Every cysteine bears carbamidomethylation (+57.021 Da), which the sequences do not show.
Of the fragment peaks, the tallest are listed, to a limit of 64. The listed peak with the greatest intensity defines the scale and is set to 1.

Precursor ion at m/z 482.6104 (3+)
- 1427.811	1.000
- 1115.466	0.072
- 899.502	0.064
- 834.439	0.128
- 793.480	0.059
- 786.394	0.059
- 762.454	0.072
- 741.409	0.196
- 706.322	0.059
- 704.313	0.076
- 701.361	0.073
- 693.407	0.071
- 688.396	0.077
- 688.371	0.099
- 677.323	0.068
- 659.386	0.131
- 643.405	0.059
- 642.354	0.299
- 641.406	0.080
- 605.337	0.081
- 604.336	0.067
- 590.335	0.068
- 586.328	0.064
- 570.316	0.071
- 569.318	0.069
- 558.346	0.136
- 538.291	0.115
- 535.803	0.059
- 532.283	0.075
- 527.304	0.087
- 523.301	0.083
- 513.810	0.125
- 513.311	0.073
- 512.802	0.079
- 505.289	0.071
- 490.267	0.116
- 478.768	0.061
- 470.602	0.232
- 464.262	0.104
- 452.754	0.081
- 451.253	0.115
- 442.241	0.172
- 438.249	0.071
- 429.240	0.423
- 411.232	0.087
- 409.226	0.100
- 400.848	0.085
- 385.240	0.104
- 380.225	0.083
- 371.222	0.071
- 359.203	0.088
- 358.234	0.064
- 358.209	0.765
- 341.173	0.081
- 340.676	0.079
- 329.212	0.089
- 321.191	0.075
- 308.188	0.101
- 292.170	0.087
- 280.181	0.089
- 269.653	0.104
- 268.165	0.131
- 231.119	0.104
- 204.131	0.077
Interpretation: QPLKHTVNVAPGGK (99%)
Mods: none
Molecular formula: C64H108N20O18
Error: -3.9 ppm
Share of listed intensity explained: 30%
Cleavages seen: 7 of 13
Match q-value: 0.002
Protein: Multicopper oxidase PcoA (CCNA_01015, A0A0H3C598)
Residues: 507-520
Labelled peaks:
- 1427.811	1.000 unassigned
- 1115.466	0.072 unassigned
- 899.502	0.064 unassigned
- 834.439	0.128 unassigned
- 793.480	0.059 unassigned
- 786.394	0.059 unassigned
- 762.454	0.072 unassigned
- 741.409	0.196 unassigned
- 706.322	0.059 unassigned
- 704.313	0.076 unassigned
- 701.361	0.073 unassigned
- 693.407	0.071 unassigned
- 688.396	0.077 unassigned
- 688.371	0.099 b6-NH3
- 677.323	0.068 unassigned
- 659.386	0.131 y13^2+
- 643.405	0.059 unassigned
- 642.354	0.299 y7
- 641.406	0.080 unassigned
- 605.337	0.081 unassigned
- 604.336	0.067 unassigned
- 590.335	0.068 unassigned
- 586.328	0.064 unassigned
- 570.316	0.071 unassigned
- 569.318	0.069 unassigned
- 558.346	0.136 unassigned
- 538.291	0.115 unassigned
- 535.803	0.059 b10-H2O^2+
- 532.283	0.075 unassigned
- 527.304	0.087 unassigned
- 523.301	0.083 unassigned
- 513.810	0.125 unassigned
- 513.311	0.073 unassigned
- 512.802	0.079 unassigned
- 505.289	0.071 unassigned
- 490.267	0.116 y10^2+
- 478.768	0.061 unassigned
- 470.602	0.232 unassigned
- 464.262	0.104 unassigned
- 452.754	0.081 unassigned
- 451.253	0.115 b8-NH3^2+
- 442.241	0.172 unassigned
- 438.249	0.071 unassigned
- 429.240	0.423 y5
- 411.232	0.087 unassigned
- 409.226	0.100 unassigned
- 400.848	0.085 unassigned
- 385.240	0.104 unassigned
- 380.225	0.083 unassigned
- 371.222	0.071 y8^2+
- 359.203	0.088 unassigned
- 358.234	0.064 unassigned
- 358.209	0.765 y4
- 341.173	0.081 unassigned
- 340.676	0.079 unassigned
- 329.212	0.089 unassigned
- 321.191	0.075 b3-H2O
- 308.188	0.101 unassigned
- 292.170	0.087 unassigned
- 280.181	0.089 unassigned
- 269.653	0.104 unassigned
- 268.165	0.131 internal VAP
- 231.119	0.104 unassigned
- 204.131	0.077 y2

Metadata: Organism(s): Caulobacter vibrioides NA1000. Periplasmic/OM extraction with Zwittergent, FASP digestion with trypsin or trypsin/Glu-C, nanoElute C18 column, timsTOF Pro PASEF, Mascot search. enzyme=trypsin. The instrument used was timsTOF Pro.